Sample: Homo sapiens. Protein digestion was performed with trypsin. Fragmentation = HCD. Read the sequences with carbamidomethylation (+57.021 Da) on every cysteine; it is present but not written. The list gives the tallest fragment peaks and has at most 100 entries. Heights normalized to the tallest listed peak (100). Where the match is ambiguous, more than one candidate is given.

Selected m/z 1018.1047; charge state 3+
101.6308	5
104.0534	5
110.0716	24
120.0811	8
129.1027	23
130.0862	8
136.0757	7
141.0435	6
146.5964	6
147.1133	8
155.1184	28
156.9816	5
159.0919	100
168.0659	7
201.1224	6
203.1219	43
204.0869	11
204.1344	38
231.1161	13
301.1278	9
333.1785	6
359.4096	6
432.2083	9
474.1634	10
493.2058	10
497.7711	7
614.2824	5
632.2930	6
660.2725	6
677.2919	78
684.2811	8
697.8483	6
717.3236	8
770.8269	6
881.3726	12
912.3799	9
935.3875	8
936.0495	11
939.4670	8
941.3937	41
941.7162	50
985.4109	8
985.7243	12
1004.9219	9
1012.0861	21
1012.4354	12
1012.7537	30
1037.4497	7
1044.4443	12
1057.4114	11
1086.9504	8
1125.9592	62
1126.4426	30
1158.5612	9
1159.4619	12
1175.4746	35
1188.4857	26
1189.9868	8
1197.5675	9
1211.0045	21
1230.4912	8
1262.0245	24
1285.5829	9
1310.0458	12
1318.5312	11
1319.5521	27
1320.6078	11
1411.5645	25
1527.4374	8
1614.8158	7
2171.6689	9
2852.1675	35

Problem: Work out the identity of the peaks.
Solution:
mz,ion
147.11,y1
204.13,y2
333.18,y3
493.21,y4
677.29,y6
881.37,y8
1044.44,y9
1159.46,y10
1230.49,y11
684.28,y12^2+
1057.41,y18^2+
1125.96,y19^2+
1175.47,y20^2+
1211.00,y21^2+
1318.53,y23^2+
1411.56,y24^2+
941.39,y24^3+
231.12,b2
632.29,b5
939.47,b8
717.32,b12^2+
1004.92,b17^2+
1188.49,b20^2+
129.10,y1-18
130.09,y1-17
660.27,y6-17
1310.05,y23-17^2+
614.28,b5-18
1285.58,b11-17
203.12,a2
1012.09,p-18^3+
1012.44,p-17^3+
301.13,int. WN
474.16,int. PSCE
104.05,Imm-M
110.07,Imm-H
120.08,Imm-F
136.08,Imm-Y
159.09,Imm-W

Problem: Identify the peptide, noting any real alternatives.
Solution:
* VMWNTAVHSEFMHDHADYGFPSCEGK | high, 99%